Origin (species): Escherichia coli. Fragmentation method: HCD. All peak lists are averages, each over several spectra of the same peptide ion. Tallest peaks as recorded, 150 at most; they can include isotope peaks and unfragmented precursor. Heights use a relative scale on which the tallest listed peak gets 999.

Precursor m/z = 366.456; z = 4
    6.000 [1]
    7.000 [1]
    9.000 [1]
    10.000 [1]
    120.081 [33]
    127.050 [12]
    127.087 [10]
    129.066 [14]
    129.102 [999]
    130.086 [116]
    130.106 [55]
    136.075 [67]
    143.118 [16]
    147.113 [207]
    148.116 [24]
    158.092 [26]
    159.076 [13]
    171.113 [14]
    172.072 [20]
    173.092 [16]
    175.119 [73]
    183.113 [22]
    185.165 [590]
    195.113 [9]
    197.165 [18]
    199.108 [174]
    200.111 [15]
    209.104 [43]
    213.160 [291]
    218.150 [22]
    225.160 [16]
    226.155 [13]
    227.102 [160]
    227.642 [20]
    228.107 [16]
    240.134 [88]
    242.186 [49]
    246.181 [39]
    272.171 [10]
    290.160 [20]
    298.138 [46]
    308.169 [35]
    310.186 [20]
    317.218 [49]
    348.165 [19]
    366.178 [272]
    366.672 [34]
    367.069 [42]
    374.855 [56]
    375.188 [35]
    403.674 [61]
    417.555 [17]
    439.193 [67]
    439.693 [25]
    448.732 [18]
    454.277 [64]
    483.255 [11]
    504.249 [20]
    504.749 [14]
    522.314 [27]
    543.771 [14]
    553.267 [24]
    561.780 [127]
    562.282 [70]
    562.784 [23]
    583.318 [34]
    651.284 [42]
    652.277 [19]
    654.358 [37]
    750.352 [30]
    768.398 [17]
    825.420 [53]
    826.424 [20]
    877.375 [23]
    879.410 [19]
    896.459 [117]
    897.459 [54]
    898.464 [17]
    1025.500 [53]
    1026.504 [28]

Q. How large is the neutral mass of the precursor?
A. Applying (m/z − 1.00728) × 4 yields 1461.795 Da.

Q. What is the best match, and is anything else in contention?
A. {"VLKPEAGNAEHAVK": 0.99}

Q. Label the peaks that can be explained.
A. 129.07: internal-AG, 129.10: y1-H2O, 130.09: y1-NH3, 130.11: y1-H2O iso1, 143.12: internal-AV-CO, 147.11: y1, 148.12: y1 iso1, 171.11: internal-AV, 172.07: internal-GN, 185.17: a2, 195.11: y5³⁺, 199.11: internal-PE-CO, 200.11: internal-PE-CO iso1, 209.10: internal-HA, 213.16: b2, 226.16: internal-KP, 227.10: internal-PE, 227.64: y4²⁺, 228.11: internal-PE iso1, 242.19: internal-LK, 246.18: y2, 298.14: internal-PEA, 308.17: internal-HAV, 317.22: y3, 374.86: y11³⁺, 375.19: y11³⁺ iso1, 417.56: y12³⁺, 448.73: y9²⁺, 454.28: y4, 504.25: y10-H2O²⁺, 504.75: y10-H2O²⁺ iso1, 553.27: y11-NH3²⁺, 561.78: y11²⁺, 562.28: y11²⁺ iso1, 562.78: y11²⁺ iso2, 583.32: y5, 654.36: y6, 768.40: y7, 825.42: y8, 826.42: y8 iso1, 896.46: y9, 897.46: y9 iso1, 898.46: y9 iso2, 1025.50: y10, 1026.50: y10 iso1